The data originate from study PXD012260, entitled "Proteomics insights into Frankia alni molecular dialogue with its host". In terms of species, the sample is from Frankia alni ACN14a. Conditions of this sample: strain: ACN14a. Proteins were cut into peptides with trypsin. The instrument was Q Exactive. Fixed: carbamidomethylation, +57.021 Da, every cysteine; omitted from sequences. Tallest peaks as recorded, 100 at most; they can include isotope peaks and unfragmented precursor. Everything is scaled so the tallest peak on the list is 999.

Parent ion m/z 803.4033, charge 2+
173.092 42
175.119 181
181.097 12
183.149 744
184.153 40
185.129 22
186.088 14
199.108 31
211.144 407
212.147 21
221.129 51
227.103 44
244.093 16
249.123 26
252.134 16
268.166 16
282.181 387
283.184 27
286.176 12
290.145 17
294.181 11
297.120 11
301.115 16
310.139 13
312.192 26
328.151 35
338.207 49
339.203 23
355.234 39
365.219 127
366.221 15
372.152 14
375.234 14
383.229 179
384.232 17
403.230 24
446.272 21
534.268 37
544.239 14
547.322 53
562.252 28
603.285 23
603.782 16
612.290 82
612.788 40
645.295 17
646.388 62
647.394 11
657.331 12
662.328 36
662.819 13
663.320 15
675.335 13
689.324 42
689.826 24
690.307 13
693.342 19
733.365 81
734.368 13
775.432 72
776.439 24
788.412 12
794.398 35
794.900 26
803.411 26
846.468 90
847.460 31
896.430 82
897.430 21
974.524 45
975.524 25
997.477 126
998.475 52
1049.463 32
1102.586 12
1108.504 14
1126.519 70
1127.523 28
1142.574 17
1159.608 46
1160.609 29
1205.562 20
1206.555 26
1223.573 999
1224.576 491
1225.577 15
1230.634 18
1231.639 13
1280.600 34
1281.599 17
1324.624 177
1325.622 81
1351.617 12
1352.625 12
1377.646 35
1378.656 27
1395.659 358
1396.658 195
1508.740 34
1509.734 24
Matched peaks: y1 +R 175.119; y2 +D 290.145; y3 +L 403.230; y4 +M 534.268; y5 +Q 662.328; y6 +A 733.365; y7 +Y 896.430; y8 +T 997.477; y9 +E 1126.519; y10 +P 1223.573; y10^2 612.290; y11 +T 1324.624; y11^2 662.819; y12 +A 1395.659; y13 +I 1508.740; b2 +PI 211.144; b3 +A 282.181; b4 +T 383.229; y9-H2O 1108.504; y10-H2O 1205.562; y10-NH3 1206.555; y10-H2O^2 603.285; y12-H2O 1377.646; y12-H2O^2 689.324; b4-H2O 365.219; a2 183.149; a4 355.234; prec-H2O^2 794.398; internal AT 173.092; internal TP-H2O 181.097; internal IA 185.129; internal TP 199.108; internal PE 227.103; internal IAT-H2O 268.166; internal IAT 286.176; internal TPE-H2O 310.139; internal TPE 328.151; internal PETYA 562.252; internal PETYAQ 690.307; a2+i 184.153; b2+i 212.147; b3+i 283.184; b4-H2O+i 366.221; b4+i 384.232; y10-H2O^2+i 603.782; y10^2+i 612.788; y11^2+i 663.320; y12-H2O^2+i 689.826; y6+i 734.368; prec-H2O^2+i 794.900; y7+i 897.430; y8+i 998.475; y9+i 1127.523; y10+i 1224.576; y10+2i 1225.577; y11+i 1325.622; y12-H2O+i 1378.656; y12+i 1396.658; y13+i 1509.734
Top hit: PIATPETYAQMLDR (0.99)
Elemental formula: C70H112N18O23S
Share of listed intensity explained: 84%
Cleavages seen: 13 of 13
Source protein: Fructose-bisphosphate aldolase (fbaA, Q0RBA8)
Position in protein: 2-15
Precursor neutral mass: 1604.792 Da
Probably co-isolated: TFTTELLAGDQAGQQAEVTATVR [z=3] - b2 249.123; y3 375.234; y4 446.272; y5 547.322; y6 646.388; b6 693.342; y7 775.432; y8 846.468; y9 974.524; y10 1102.586; y11 1159.608